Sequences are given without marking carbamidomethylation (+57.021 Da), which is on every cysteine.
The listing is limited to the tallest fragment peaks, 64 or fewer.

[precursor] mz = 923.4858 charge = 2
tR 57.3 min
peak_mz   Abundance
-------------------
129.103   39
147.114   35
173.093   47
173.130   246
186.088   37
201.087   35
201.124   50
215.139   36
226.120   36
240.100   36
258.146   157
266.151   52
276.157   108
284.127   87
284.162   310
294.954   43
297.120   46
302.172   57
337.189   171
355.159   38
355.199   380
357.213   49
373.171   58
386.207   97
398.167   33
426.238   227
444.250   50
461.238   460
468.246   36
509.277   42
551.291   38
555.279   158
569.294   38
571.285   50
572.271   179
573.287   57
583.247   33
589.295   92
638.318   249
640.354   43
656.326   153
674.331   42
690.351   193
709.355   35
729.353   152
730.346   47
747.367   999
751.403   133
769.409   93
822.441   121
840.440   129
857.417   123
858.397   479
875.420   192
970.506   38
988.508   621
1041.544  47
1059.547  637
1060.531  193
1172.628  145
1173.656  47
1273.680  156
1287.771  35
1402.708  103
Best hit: SLTAAETLALQGTQGQEK
Match probability: 0.99
PTMs: none | Molecular formula: C77H132N22O30 | Precursor error: +4.9 ppm | Matched intensity: 82% | Backbone bonds with an ion: 14 of 17 | Source protein: Zinc finger protein 232 (ZNF232, Q9UNY5) | Position in protein: 31-48 | Residues the ladder does not order: S1-L2, G15-Q16
Explained peaks: y1 (147.114) | y2 (276.157) | y4 (461.238) | y5 (589.295) | y6 (690.351) | y7 (747.367) | y8 (875.420) | y9 (988.508) | y10 (1059.547) | y11 (1172.628) | y12 (1273.680) | y13 (1402.708) | b2 (201.124) | b3 (302.172) | b5 (444.250) | b6 (573.287) | b7 (674.331) | y1-H2O (129.103) | y2-H2O (258.146) | y3-H2O (386.207) | y5-H2O (571.285) | y5-NH3 (572.271) | y7-H2O (729.353) | y7-NH3 (730.346) | y8-H2O (857.417) | y8-NH3 (858.397) | y9-H2O (970.506) | y10-H2O (1041.544) | b3-H2O (284.162) | b4-H2O (355.199) | b5-H2O (426.238) | b6-H2O (555.279) | b7-H2O (656.326) | b8-H2O (769.409) | b9-H2O (840.440) | a2 (173.130) | internal TA (173.093) | internal QG (186.088) | internal AE (201.087) | internal LT (215.139) | internal LTAA (357.213) | internal TAAE (373.171)

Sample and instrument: In terms of species, the sample is from Homo sapiens. Fragmentation was carried out by HCD.